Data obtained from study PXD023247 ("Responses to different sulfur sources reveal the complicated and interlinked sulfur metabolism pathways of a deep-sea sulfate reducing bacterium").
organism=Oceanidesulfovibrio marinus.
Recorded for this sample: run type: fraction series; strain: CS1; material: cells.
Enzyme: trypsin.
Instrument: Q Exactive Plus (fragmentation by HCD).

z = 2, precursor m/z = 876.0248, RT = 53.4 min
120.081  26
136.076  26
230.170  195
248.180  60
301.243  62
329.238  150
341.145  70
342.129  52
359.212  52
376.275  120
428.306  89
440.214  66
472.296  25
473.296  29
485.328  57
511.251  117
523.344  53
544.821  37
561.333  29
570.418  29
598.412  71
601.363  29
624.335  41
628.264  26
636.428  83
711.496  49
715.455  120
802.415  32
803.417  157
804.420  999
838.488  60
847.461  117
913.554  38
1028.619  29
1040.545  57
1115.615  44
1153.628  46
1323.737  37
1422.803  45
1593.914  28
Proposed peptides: {"(tmt)-VVGIISDSDIFK(tmt)": "99%"}
Mods: a TMT 6/10/11-plex tag on the N-terminus and a TMT 6/10/11-plex tag on K12 | Formula: C75[13C]8H137N15[15N]2O23 | Theoretical neutral mass: 1750.0282 Da | Precursor error: +3.9 ppm | Explained intensity: 38% | Bond coverage: 9 of 11 | Protein match: CBS domain-containing protein (DQK91_10005, A0A6P1ZHV5) | Position in protein: 119-130 | Taxon: Oceanidesulfovibrio marinus | Observed mass: 1750.035 Da | Residues whose order the peaks leave open: S6-D7, S8-D9
Fragment matches: [(230.170, "intact tag"), (329.238, "b1"), (376.275, "y1"), (428.306, "b2"), (636.428, "y3"), (598.412, "b4"), (301.243, "a1"), (838.488, "y5"), (1040.545, "y7"), (485.328, "b3"), (523.344, "y2"), (711.496, "b5"), (1153.628, "y8"), (1422.803, "y11"), (1115.615, "b9"), (913.554, "b7"), (1323.737, "y10"), (570.418, "a4"), (120.081, "imm. F")]